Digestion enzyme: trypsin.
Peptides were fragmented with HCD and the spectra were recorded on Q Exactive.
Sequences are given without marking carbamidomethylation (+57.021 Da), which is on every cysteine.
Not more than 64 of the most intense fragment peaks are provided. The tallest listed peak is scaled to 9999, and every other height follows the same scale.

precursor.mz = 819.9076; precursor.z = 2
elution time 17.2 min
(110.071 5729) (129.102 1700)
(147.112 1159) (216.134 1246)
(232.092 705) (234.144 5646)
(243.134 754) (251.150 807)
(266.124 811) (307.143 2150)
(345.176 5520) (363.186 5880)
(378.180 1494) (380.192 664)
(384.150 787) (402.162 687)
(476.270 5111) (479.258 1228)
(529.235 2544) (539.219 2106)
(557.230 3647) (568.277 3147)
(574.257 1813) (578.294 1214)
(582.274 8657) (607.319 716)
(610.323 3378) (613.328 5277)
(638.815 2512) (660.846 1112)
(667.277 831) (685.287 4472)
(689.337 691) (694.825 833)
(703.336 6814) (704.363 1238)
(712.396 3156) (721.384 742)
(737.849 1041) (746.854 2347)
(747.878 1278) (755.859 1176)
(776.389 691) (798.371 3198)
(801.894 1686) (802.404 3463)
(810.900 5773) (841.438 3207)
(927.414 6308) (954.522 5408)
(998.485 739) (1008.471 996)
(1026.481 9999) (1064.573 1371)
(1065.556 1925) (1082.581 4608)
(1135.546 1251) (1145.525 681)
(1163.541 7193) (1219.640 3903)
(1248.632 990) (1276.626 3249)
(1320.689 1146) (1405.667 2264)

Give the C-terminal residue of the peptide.
The residue is lysine (K).

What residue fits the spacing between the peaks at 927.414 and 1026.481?
The residue mass of valine (V) is 99.068, which matches the gap of 99.067.

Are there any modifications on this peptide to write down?
No, nothing to report.

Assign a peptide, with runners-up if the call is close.
1. SGSSTHQLEVHIESK (99%)

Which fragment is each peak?
1026.481 -> b10, 582.274 -> b11^2, 1163.541 -> b11, 703.336 -> b13^2, 927.414 -> b9, 363.186 -> y3, 810.900 -> precursor-H2O^2, 110.071 -> Imm-H, 234.144 -> y2, 345.176 -> y3-H2O, 954.522 -> y8, 613.328 -> y5, 476.270 -> y4, 1082.581 -> y9, 685.287 -> b7, 1219.640 -> y10, 557.230 -> b6, 610.323 -> y10^2, 1276.626 -> b12, 841.438 -> y7, 798.371 -> b8, 712.396 -> y6, 529.235 -> a6, 638.815 -> b12^2, 746.854 -> b14^2, 1405.667 -> b13, 539.219 -> b6-H2O, 1065.556 -> y9-NH3, 129.102 -> y1-H2O, 1064.573 -> y9-H2O, 747.878 -> y13^2, 1135.546 -> a11, 216.134 -> y2-H2O, 704.363 -> y12^2, 479.258 -> int(LEVH), 147.112 -> y1, 1320.689 -> y11, 660.846 -> y11^2, 737.849 -> b14-H2O^2, 1008.471 -> b10-H2O, 1248.632 -> a12, 694.825 -> b13-NH3^2, 667.277 -> b7-H2O, 266.124 -> int(HQ), 251.150 -> int(HI), 243.134 -> int(LE), 998.485 -> a10, 232.092 -> b3, 776.389 -> y14^2, 402.162 -> b5-H2O, 1145.525 -> b11-H2O, 380.192 -> int(HIE)